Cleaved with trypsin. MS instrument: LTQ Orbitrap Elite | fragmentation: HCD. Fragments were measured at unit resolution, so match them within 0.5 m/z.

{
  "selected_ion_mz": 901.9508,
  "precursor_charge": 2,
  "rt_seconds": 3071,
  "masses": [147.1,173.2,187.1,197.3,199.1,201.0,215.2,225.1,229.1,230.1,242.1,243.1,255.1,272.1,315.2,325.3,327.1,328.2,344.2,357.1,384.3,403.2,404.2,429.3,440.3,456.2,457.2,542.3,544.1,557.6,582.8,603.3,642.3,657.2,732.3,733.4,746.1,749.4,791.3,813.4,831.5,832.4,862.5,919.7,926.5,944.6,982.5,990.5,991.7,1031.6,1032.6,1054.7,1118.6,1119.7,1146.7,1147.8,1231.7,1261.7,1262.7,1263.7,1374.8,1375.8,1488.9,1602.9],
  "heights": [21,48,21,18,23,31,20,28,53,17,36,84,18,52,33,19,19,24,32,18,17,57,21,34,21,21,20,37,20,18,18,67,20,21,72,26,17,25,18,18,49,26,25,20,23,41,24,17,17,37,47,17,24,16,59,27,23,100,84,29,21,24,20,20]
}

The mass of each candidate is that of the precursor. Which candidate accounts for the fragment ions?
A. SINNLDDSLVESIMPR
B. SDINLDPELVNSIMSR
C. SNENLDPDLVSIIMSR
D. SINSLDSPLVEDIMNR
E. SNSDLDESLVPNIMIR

It is A, SINNLDDSLVESIMPR. Ion matches (b and y): 17 for A, 1 for B, 0 for C, 5 for D and 1 for E.

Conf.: 99%
Ion assignments:
y(2)	272.1
y(3)	403.2
y(5)	603.3
y(6)	732.3
y(7)	831.5
y(8)	944.6
y(9)	1031.6
y(10)	1146.7
y(11)	1261.7
y(13)	1488.9
y(14)	1602.9
b(2)	201.0
b(3)	315.2
b(4)	429.3
b(5)	542.3
b(6)	657.2
y(2)-NH3	255.1
y(7)-H2O	813.4
y(8)-H2O	926.5
a(2)	173.2
y(3) iso1	404.2
y(6) iso1	733.4
y(7) iso1	832.4
y(10) iso1	1147.8
y(11) iso1	1262.7